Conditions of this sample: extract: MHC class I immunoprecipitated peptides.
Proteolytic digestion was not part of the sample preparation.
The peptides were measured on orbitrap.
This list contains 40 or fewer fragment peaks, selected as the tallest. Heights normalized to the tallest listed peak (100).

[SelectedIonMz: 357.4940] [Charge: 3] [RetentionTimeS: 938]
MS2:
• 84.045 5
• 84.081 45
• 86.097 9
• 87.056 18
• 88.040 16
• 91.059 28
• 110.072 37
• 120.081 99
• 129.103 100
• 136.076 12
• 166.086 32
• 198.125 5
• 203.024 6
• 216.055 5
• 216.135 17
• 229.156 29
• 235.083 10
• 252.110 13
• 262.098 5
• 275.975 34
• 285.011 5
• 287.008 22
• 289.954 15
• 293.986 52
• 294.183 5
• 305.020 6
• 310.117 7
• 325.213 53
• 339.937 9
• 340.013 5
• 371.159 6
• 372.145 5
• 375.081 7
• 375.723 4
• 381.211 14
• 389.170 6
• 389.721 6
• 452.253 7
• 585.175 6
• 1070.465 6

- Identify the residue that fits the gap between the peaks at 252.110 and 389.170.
  Between the peaks lies a gap of 137.060, matching histidine (H), for which the residue mass is 137.059.

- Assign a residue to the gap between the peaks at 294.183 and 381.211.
  Here the gap is 87.028, a match for serine (S) with its residue mass of 87.032.

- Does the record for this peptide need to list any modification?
  None to report.

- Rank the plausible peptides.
  NHHDDASKF, 99%

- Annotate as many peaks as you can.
  84.081	immonium K-NH3
87.056	a1
88.040	immonium D
110.072	immonium H
120.081	immonium F
166.086	y1
235.083	b2-NH3
252.110	b2
294.183	y2
310.117	b5 2+
371.159	b3-H2O
372.145	b3-NH3
381.211	y3
389.170	b3
452.253	y4
1070.465	parent

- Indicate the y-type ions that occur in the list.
  y1, y2, y3 and y4.

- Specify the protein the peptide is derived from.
  Serine/threonine-protein phosphatase 2A regulatory subunit B'' subunit alpha (PPP2R3A, Q06190), residues 793 to 801.

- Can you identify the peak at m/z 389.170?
  The ion observed at m/z 389.170 is b3. It represents the first 3 residues (NHH), charge 1+.